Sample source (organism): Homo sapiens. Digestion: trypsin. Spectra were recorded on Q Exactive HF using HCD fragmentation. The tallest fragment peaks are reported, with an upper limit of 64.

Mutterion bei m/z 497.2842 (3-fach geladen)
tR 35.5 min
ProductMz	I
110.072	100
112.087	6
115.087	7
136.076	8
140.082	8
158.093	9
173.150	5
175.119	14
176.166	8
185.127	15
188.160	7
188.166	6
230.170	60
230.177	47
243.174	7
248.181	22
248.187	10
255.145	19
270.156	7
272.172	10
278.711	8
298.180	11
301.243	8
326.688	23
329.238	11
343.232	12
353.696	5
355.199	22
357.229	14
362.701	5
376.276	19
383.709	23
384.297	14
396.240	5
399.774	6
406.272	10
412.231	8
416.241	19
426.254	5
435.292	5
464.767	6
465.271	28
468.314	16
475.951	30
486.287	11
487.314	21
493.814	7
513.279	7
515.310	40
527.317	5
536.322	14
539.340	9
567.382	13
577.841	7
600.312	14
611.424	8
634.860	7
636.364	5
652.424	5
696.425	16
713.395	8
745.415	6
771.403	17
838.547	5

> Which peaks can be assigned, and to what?
112.087 is immonium R-NH3, 158.093 is y1-NH3, 175.119 is y1, 230.170 is tag ion, 243.174 is b2²⁺, 255.145 is y2-NH3, 272.172 is y2, 301.243 is a1, 329.238 is b1, 357.229 is b4²⁺, 412.231 is y4-CH4SO, 468.314 is b2-NH3, 475.951 is p-CH4SO³⁺, 513.279 is y5-CH4SO, 527.317 is b8-H2O²⁺, 536.322 is b8²⁺, 567.382 is b3-NH3, 600.312 is y6-CH4SO, 696.425 is b4-NH3, 713.395 is y7-CH4SO

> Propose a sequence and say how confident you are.
[TMT6plex]-VRVELSTGM[Oxidation]PR - very strong

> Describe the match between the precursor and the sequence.
The error is +1.5 ppm relative to the theoretical m/z of 497.2835.

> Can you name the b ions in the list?
b1, b2, b4 and b8.

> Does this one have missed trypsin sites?
missed=1; after R2.

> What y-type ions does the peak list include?
y1 and y2.